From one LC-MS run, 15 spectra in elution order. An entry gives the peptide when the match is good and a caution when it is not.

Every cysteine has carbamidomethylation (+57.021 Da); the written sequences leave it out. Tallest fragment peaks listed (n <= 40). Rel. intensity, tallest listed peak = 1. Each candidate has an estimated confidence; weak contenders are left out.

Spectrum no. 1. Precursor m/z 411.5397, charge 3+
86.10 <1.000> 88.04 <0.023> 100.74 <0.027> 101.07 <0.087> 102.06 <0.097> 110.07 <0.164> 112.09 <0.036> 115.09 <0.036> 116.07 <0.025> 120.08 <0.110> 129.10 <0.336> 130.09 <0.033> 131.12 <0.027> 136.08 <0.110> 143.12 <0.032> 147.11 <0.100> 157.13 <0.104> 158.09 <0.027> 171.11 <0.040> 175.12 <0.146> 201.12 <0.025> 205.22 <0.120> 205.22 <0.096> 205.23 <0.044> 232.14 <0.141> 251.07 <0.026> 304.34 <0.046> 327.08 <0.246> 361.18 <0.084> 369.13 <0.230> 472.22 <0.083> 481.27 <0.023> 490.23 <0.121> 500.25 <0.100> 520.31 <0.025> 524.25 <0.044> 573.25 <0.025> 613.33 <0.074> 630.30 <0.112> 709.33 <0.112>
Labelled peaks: none made
Candidates, best first: no reliable match
Measured neutral mass: 1231.597 Da

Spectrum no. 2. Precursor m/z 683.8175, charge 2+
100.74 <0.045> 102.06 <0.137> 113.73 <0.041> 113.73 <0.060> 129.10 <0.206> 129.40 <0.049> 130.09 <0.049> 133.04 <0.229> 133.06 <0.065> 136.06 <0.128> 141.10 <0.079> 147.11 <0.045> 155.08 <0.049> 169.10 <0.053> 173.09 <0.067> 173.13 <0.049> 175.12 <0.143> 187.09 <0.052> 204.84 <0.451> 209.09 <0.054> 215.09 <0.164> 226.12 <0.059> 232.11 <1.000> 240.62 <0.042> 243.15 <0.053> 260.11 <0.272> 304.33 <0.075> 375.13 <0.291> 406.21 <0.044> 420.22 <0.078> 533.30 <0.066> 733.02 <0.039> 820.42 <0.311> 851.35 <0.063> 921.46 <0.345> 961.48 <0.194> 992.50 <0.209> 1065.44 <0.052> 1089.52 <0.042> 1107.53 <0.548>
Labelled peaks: none made
Candidates, best first: unknown
Measured neutral mass: 1365.620 Da

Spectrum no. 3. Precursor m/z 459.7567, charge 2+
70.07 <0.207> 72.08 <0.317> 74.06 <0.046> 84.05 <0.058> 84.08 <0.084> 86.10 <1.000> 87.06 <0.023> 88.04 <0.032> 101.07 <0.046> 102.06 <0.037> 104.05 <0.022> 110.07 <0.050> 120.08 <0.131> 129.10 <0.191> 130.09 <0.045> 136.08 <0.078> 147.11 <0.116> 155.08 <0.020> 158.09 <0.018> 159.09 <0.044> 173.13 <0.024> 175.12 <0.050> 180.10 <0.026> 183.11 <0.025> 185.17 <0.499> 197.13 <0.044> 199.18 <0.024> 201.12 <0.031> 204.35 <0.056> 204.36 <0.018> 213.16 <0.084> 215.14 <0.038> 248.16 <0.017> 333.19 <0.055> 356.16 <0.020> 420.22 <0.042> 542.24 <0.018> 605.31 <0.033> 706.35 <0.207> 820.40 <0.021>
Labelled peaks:
- 72.08: V immonium
- 74.06: T immonium
- 84.05: Q-NH3 immonium
- 84.08: K-NH3 immonium
- 86.10: L/I immonium
- 101.07: Q immonium
- 129.10: y1-H2O+
- 130.09: y1-NH3+
- 147.11: y1+
- 159.09: W immonium
- 173.13: internal VT-CO
- 183.11: internal VT-H2O
- 185.17: a2+
- 201.12: internal VT
- 213.16: b2+
- 333.19: y2+
- 420.22: y3+
- 605.31: y5+
- 706.35: y6+
Candidates, best first:
1. LVTGQSWK: good
Modified residues: none; Measured neutral mass: 917.499 Da

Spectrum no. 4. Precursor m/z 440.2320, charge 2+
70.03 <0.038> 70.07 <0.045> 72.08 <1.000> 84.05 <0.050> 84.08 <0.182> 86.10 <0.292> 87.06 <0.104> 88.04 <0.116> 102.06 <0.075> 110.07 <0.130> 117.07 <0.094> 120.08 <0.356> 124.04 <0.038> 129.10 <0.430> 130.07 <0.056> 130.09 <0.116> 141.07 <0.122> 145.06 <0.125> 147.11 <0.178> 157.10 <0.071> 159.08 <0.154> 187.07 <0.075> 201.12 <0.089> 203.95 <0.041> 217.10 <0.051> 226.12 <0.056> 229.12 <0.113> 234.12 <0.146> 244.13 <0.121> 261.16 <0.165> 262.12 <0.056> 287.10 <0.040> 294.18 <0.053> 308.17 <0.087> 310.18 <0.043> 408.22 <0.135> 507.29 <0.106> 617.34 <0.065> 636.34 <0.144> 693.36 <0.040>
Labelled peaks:
- 72.08: V immonium
- 84.05: E-H2O immonium
- 84.08: K-NH3 immonium
- 87.06: N immonium
- 88.04: D immonium
- 102.06: E immonium
- 120.08: F immonium
- 129.10: y1-H2O+
- 130.09: y1-NH3+
- 147.11: y1+
- 226.12: b2-H2O+
- 244.13: b2+
- 261.16: y2+
- 636.34: y5+
Candidates, best first:
1. KDFVENK: tentative
Measured neutral mass: 878.449 Da

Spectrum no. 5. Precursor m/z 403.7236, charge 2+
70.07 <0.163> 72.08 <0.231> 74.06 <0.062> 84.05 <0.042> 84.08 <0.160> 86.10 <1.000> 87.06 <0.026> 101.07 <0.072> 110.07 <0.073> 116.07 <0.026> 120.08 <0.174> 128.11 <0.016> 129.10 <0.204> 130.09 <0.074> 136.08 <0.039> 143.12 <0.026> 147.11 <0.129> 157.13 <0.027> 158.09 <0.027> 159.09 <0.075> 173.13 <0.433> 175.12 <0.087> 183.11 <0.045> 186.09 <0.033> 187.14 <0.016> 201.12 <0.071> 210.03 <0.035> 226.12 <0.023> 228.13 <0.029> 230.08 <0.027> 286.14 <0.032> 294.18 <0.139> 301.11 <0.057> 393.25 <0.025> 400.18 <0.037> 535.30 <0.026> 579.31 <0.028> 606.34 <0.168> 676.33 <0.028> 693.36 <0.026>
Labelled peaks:
- 72.08: V immonium
- 84.08: K-NH3 immonium
- 86.10: L/I immonium
- 87.06: N immonium
- 120.08: F immonium
- 129.10: y1-H2O+
- 130.09: y1-NH3+
- 147.11: y1+
- 228.13: b2+
- 230.08: internal ND
- 286.14: internal DAV
- 294.18: y2+
- 301.11: internal NDA
- 393.25: y3+
- 400.18: internal NDAV
- 579.31: y5+
- 676.33: y6-NH3+
- 693.36: y6+
Candidates, best first:
1. LNDAVFK: good
Modified residues: none; Measured neutral mass: 805.433 Da

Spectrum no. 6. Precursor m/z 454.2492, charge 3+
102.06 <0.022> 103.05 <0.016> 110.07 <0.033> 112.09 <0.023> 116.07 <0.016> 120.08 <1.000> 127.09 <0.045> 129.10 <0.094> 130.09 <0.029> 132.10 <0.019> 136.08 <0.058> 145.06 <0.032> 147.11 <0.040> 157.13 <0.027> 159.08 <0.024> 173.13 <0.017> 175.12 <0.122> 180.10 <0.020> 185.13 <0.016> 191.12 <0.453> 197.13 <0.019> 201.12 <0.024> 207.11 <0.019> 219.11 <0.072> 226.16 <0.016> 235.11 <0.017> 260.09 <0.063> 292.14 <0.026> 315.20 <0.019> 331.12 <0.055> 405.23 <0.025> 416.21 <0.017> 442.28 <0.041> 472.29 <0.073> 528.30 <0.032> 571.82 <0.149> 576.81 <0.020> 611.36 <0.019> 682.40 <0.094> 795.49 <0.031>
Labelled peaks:
- 112.09: R-NH3 immonium
- 120.08: F immonium
- 145.06: internal SG
- 157.13: internal AI-CO
- 173.13: internal LS-CO
- 175.12: y1+
- 185.13: internal AI
- 191.12: a2+
- 201.12: internal LS
- 207.11: internal FS-CO
- 219.11: b2+
- 235.11: internal FS
- 260.09: internal SGD
- 331.12: internal SGDA
- 442.28: y8++
- 472.29: y4+
- 528.30: y10++
- 571.82: y11++
- 611.36: y5-NH3+
- 682.40: y6-NH3+
- 795.49: y7-NH3+
Candidates, best first:
1. AFSGDAIARPLSR: good
Modified residues: none; Measured neutral mass: 1359.726 Da

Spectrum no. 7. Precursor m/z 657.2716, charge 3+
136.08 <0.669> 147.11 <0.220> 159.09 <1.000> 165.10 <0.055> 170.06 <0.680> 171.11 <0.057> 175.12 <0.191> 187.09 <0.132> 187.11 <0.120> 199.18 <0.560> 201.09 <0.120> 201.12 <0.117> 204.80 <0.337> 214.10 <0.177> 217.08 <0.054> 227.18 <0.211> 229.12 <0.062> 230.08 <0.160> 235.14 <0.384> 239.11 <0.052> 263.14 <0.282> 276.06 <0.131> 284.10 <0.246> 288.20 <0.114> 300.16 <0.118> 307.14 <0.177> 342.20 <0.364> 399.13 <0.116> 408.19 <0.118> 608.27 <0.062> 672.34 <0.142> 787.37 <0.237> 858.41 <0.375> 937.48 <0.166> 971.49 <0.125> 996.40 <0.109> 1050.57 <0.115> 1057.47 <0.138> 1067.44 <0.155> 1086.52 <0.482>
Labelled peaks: none made
Candidates, best first: unknown
Measured neutral mass: 1968.793 Da

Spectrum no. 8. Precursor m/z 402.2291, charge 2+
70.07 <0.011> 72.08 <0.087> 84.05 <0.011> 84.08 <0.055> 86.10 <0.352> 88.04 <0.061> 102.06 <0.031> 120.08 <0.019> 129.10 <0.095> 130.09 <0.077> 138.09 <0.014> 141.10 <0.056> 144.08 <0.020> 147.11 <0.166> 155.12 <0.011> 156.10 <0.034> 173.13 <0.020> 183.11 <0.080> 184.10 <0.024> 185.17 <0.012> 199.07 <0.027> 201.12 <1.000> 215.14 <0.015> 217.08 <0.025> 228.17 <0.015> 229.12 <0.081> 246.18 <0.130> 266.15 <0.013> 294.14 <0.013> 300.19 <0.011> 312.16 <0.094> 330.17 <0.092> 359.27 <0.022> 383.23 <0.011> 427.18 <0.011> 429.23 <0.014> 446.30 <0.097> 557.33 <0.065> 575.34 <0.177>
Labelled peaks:
- 72.08: V immonium
- 84.05: E-H2O immonium
- 84.08: K-NH3 immonium
- 86.10: L/I immonium
- 88.04: a1+
- 102.06: E immonium
- 129.10: y1-H2O+
- 130.09: y1-NH3+
- 147.11: y1+
- 199.07: internal ES-H2O
- 201.12: a2+
- 215.14: y4-NH3++
- 217.08: internal ES
- 228.17: y2-H2O+
- 229.12: b2+
- 246.18: y2+
- 300.19: internal SLV
- 330.17: a3+
- 359.27: y3+
- 427.18: b4-H2O+
- 429.23: internal ESLV
- 446.30: y4+
- 557.33: y5-H2O+
- 575.34: y5+
Candidates, best first:
1. DLESLVK: good
2. DLESIVK: speculative
These differ only by I and L, which have the same mass.
Modified residues: none; Measured neutral mass: 802.444 Da

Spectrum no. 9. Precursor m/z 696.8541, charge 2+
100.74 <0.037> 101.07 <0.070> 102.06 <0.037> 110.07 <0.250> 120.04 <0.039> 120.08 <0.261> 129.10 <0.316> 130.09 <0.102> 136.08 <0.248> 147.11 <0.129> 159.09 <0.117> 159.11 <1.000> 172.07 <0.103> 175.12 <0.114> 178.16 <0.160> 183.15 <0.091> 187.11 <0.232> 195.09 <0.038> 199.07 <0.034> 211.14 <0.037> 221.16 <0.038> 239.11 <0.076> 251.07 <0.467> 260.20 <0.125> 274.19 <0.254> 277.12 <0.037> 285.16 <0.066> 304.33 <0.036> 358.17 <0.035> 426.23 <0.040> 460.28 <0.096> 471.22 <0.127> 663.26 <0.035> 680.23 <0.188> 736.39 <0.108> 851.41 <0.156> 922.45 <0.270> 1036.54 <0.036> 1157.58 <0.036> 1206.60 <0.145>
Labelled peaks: none made
Candidates, best first: no reliable match
Measured neutral mass: 1391.694 Da

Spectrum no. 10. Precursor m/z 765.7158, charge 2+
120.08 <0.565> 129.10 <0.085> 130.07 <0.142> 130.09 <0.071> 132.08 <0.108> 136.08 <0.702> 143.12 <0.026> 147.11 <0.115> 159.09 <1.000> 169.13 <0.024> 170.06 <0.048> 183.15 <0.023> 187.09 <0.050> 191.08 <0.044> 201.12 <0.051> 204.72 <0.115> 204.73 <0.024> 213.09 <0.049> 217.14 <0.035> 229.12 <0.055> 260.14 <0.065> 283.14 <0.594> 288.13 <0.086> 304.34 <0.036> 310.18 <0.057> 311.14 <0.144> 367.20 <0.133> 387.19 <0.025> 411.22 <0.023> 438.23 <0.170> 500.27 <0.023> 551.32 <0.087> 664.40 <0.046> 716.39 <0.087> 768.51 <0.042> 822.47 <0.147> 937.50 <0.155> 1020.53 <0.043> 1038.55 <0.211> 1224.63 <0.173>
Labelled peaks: none made
Candidates, best first: not identified
Measured neutral mass: 1529.417 Da

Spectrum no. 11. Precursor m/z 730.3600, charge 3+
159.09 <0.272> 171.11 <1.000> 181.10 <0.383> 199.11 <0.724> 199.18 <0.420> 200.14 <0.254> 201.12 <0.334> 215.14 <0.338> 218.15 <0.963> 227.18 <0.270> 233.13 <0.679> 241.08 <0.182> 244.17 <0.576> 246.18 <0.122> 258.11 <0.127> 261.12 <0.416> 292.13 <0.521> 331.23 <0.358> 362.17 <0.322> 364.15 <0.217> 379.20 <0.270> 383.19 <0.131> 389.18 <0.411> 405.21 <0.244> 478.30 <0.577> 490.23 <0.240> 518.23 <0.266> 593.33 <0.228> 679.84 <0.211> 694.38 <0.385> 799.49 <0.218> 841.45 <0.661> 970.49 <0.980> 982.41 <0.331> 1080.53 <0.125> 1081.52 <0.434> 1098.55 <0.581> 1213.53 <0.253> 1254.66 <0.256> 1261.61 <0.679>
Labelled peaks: none made
Candidates, best first: none found
Measured neutral mass: 2188.058 Da

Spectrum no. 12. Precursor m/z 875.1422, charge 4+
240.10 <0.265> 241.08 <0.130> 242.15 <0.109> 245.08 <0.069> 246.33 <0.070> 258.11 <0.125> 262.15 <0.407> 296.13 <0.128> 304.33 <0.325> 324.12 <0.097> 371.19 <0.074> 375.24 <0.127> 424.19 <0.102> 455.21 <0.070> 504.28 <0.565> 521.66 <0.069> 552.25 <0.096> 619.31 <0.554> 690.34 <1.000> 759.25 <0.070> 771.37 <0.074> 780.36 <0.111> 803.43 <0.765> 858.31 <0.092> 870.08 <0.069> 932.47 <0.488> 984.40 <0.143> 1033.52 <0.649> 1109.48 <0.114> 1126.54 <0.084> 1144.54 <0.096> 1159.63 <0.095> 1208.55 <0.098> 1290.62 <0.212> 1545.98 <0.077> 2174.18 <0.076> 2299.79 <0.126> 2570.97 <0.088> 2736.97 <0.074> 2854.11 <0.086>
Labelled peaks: none made
Candidates, best first: no reliable match
Measured neutral mass: 3496.540 Da

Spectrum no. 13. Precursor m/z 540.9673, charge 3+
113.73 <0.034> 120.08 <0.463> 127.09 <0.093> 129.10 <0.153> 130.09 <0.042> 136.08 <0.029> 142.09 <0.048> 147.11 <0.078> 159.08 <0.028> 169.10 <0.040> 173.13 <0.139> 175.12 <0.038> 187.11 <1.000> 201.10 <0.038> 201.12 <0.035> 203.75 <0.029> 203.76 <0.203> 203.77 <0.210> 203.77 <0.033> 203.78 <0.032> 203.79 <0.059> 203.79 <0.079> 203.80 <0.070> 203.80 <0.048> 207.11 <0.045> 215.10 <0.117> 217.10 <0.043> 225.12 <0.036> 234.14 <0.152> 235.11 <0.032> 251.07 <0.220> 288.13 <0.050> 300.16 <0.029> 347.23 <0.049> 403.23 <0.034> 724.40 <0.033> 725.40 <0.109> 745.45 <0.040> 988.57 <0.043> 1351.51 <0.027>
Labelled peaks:
- 120.08: F immonium
- 129.10: y1-H2O+
- 130.09: y1-NH3+
- 147.11: y1+
- 159.08: internal SA
- 173.13: internal LS-CO
- 187.11: a2+
- 201.12: internal LS
- 207.11: internal FS-CO
- 215.10: b2+
- 217.10: internal FS-H2O
- 234.14: y2+
- 235.11: internal FS
- 300.16: internal ALD
- 347.23: y3+
- 745.45: y7+
- 988.57: y9+
Candidates, best first:
1. DVFSALDKVEGILSK: good
Modified residues: none; Measured neutral mass: 1619.880 Da

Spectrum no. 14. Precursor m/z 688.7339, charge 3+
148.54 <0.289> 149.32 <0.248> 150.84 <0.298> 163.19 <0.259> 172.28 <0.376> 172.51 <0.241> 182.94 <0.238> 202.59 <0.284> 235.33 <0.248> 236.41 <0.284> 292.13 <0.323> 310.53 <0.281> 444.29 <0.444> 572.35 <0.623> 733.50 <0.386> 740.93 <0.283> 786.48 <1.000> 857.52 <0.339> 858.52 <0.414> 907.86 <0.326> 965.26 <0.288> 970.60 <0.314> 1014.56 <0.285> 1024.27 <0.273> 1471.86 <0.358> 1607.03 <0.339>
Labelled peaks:
- 444.29: y4+
- 572.35: y5+
- 786.48: y7+
- 857.52: y8+
- 970.60: y9+
Candidates, best first:
1. LSFATGLIYQLATLQAVVR: good
Modified residues: none; Measured neutral mass: 2063.180 Da

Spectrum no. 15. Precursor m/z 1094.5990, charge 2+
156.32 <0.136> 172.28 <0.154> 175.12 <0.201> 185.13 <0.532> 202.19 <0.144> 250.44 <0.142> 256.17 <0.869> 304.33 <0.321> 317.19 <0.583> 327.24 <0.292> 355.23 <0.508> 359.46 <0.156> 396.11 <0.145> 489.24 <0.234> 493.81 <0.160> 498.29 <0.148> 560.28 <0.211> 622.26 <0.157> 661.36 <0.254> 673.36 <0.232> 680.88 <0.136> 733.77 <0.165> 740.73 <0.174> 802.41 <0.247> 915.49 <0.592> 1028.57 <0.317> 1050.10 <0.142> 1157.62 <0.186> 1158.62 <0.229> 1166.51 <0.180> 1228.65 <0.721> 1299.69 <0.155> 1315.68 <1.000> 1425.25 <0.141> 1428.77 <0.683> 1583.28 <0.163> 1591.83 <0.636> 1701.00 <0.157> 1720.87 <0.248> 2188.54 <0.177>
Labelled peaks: none made
Candidates, best first: unknown
Measured neutral mass: 2187.183 Da

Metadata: The sample was digested using trypsin. MS used: Q Exactive.